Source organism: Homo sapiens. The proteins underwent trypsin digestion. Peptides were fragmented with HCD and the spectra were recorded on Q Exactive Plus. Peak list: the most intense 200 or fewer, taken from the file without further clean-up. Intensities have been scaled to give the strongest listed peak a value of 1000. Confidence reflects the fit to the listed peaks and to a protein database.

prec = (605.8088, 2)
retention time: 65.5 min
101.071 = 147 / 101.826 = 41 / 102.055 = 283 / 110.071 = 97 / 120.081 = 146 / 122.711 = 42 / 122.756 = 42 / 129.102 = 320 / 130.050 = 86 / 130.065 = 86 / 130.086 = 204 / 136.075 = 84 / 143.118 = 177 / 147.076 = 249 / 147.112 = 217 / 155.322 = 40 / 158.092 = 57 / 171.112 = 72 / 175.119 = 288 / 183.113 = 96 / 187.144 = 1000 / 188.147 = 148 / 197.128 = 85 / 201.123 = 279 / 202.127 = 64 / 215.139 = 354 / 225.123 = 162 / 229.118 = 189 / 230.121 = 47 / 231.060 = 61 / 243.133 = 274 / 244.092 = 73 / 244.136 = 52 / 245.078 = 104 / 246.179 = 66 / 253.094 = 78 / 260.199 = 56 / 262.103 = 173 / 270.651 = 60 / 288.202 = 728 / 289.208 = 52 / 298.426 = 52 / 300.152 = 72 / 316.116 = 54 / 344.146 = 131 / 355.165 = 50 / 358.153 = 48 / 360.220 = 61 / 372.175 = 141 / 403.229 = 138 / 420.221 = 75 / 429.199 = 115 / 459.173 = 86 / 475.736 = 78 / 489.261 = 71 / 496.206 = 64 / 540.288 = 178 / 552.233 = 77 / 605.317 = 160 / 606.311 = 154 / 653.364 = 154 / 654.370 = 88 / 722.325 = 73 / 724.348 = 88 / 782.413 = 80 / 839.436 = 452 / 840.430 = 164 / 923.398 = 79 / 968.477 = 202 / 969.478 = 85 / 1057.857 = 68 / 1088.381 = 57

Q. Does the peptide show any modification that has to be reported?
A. Yes, formylation on the N-terminus.

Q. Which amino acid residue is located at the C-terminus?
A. R = arginine.

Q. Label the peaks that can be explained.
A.
* 175.119 = y1+
* 288.202 = y2+
* 403.229 = y3+
* 540.288 = y4+
* 782.413 = y6+
* 839.436 = y7+
* 420.221 = y7++
* 968.477 = y8+
* 130.050 = b1+
* 243.133 = b2+
* 372.175 = b3+
* 429.199 = b4+
* 158.092 = y1-NH3+
* 475.736 = y8-H2O++
* 225.123 = b2-H2O+
* 102.055 = a1+
* 215.139 = a2+
* 201.123 = DL-CO internal
* 229.118 = DL internal
* 253.094 = HD internal
* 300.152 = LEG internal
* 316.116 = EGE internal
* 110.071 = Imm-H
* 202.127 = DL-CO internal M+1
* 230.121 = DL internal M+1
* 244.136 = b2+ M+1
* 289.208 = y2+ M+1
* 969.478 = y8+ M+1

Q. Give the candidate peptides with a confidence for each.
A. (fo)-TLEGELHDLR (confidence 0.90)